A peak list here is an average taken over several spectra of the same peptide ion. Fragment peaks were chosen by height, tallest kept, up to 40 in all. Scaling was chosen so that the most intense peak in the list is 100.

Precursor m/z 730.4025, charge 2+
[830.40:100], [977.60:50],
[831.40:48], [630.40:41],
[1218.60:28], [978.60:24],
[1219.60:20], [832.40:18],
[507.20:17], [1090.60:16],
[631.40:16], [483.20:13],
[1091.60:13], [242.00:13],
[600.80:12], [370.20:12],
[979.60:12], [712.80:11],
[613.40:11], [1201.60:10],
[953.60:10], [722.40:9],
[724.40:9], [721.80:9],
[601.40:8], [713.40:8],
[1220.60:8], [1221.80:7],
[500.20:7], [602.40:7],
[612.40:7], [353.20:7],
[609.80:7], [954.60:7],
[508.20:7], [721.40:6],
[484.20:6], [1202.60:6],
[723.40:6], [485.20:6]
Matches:
#1 IQQLFPLLNMDK, 0.90
Mods: none; Chemical formula: C67H110N16O18S; Explained intensity: 79%; Residues whose order the peaks leave open: I1-Q2, P6-L8, N9-K12
What each peak is: b2 (242.00) | b3-NH3 (353.20) | b3 (370.20) | b4 (483.20) | y4 (507.20) | y4 M+1 (508.20) | y10-H2O^2+ (600.80) | y10^2+ (609.80) | b5-H2O (612.40) | b5-NH3 (613.40) | b5 (630.40) | b5 M+1 (631.40) | prec-H2O^2+ (721.40) | y7 (830.40) | y7 M+1 (831.40) | b8 (953.60) | b8 M+1 (954.60) | y8 (977.60) | y8 M+1 (978.60) | y9 (1090.60) | y9 M+1 (1091.60) | y10-NH3 (1201.60) | y10-NH3 M+1 (1202.60) | y10 (1218.60) | y10 M+1 (1219.60)

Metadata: Source organism: Danio rerio. Dissociation method: CID. MS2 resolution: low (0.5 m/z tolerance).